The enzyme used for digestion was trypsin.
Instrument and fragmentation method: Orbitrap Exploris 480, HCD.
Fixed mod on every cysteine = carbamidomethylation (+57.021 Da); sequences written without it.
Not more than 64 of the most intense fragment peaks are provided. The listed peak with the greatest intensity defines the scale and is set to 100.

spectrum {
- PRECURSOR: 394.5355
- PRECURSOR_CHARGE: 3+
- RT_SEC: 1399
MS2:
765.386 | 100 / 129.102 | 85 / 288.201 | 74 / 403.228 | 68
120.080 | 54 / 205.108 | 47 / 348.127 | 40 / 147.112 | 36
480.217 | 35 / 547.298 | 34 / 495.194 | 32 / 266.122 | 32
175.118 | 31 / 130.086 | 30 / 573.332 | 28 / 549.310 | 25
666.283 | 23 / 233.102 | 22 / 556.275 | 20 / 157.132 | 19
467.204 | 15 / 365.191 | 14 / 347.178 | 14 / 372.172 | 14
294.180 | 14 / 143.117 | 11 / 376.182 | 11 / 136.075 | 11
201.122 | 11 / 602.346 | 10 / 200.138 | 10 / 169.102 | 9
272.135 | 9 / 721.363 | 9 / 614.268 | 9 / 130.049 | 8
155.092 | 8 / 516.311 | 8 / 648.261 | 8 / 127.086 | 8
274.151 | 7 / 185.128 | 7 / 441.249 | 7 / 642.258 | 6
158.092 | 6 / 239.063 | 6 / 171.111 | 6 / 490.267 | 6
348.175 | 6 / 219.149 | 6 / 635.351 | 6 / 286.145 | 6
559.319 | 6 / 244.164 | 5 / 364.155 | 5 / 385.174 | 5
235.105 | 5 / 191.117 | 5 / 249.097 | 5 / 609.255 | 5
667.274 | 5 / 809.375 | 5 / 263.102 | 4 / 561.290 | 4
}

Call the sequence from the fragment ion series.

The precursor ion at m/z 394.5355 carries charge 3+, so its neutral mass is 1180.585 Da.

y fragments, read from the C-terminus, starting with one water and one proton (19.018):
y1 175.118: +156.100 = R
y2 288.201: +113.083 = L/I
y3 403.228: +115.027 = D
y4 516.311: +113.083 = L/I
y5 573.332: +57.021 = G
Final y -> MH+: 608.26 = a gap (residues unknown)

The b ladder begins at 1.007 (a proton) and is read from the N-terminus:
b2 266.122: +265.115 = a mass that would fit H + Q
b3 365.191: +99.069 = V
b4 480.217: +115.026 = D
b5 609.255: +129.038 = E
b6 666.283: +57.028 = G

So far the sequence reads {265.115}VDEGLDLR, with masses in place of the unread parts. Any L could be I.

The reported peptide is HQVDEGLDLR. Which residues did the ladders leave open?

265.115: HQ, 265.117 by calculation
Calculated mass 1180.584 Da; observed 1180.585 Da.

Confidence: almost certain
Labelled peaks: y1 +R (175.118), y2 +L (288.201), y3 +D (403.228), y4 +L (516.311), y5 +G (573.332), b2 +HQ (266.122), b3 +V (365.191), b4 +D (480.217), b5 +E (609.255), b6 +G (666.283), y1-NH3 (158.092), b2-NH3 (249.097), b3-H2O (347.178)